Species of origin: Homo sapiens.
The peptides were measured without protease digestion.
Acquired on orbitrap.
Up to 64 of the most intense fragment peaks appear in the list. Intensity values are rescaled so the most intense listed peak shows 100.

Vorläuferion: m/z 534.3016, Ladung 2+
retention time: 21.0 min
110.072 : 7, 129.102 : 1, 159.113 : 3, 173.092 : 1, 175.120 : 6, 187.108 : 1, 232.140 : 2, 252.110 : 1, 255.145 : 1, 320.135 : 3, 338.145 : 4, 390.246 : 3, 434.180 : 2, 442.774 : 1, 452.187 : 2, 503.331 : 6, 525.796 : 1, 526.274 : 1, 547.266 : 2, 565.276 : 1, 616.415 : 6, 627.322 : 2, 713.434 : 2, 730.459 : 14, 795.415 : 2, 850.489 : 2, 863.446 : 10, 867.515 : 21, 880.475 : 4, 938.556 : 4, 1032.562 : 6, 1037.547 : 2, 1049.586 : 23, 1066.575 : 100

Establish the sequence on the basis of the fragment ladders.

Precursor record: m/z 534.3016 | charge 2+ | neutral mass 1066.589 Da.

y-ion ladder, read starting at the C-terminus, from H2O plus a proton (19.018):
y1 175.120: +156.102 = R
y3 390.246: +215.126 = perhaps K + S (order unknown)
y4 503.331: +113.085 = L/I
y5 616.415: +113.084 = L/I
y6 730.459: +114.044 = N
y7 867.515: +137.056 = H
y8 938.556: +71.041 = A
What is left from the last y ion to MH+: 129.04 = E

b series, read from the N-terminus, starting from a proton (1.007):
b? 338.145: +337.138 = residues left unassigned
b? 452.187: +114.042 = N
b? 565.276: +113.089 = L/I

Reading, N- to C-terminus: EAHNLL{215.126}R (unresolved stretches are given as masses). L is written for L/I.

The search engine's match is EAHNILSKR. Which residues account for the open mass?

215.126 = SK (calculated 215.127)
Total: 1066.588 Da calculated, 1066.589 Da from the precursor.

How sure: very high
Matched peaks:
mz,ion
110.072,immonium H
173.092,a2
175.120,y1
320.135,b3-H2O
338.145,b3
390.246,y3
434.180,b4-H2O
452.187,b4
503.331,y4
525.796,prec-NH3^2+
547.266,b5-H2O
565.276,b5
616.415,y5
713.434,y6-NH3
730.459,y6
850.489,y7-NH3
867.515,y7
938.556,y8